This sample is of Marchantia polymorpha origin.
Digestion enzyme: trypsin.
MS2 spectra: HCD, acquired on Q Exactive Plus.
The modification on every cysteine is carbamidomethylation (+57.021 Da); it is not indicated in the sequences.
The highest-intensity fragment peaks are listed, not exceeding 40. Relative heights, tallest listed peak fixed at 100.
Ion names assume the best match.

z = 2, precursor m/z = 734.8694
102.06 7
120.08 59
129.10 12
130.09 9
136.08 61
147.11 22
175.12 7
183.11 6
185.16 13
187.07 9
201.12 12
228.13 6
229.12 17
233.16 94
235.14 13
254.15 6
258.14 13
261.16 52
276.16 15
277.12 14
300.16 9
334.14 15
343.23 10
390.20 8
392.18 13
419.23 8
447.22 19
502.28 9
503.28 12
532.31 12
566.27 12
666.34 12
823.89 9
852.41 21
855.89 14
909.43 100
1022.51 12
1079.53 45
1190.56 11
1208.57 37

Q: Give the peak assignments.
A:
147.11 y1 +K
276.16 y2 +E
503.28 y4 +NI
666.34 y5 +Y
852.41 y7 +GE
909.43 y8 +G
1022.51 y9 +I
1079.53 y10 +G
1208.57 y11 +E
261.16 b2 +LF
390.20 b3 +E
447.22 b4 +G
129.10 y1-18
130.09 y1-17
258.14 y2-18
1190.56 y11-18
233.16 a2
419.23 a4
187.07 int(EG)
228.13 int(NI)
277.12 int(FE)
300.16 int(EGI)
334.14 int(FEG)
102.06 E immonium
120.08 F immonium
136.08 Y immonium

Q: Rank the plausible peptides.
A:
#1 LFEGIGGEYNIEK 0.99

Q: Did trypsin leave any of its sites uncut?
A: Zero.

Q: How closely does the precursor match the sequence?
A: Error -0.2 ppm vs. calculated m/z 734.8696.

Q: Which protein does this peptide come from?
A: AB hydrolase-1 domain-containing protein (Mp_7g04290, A0AAF6BW13), residues 365 to 377 (not unique: other genes encoding it, 1).

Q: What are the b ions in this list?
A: b2, b3 and b4.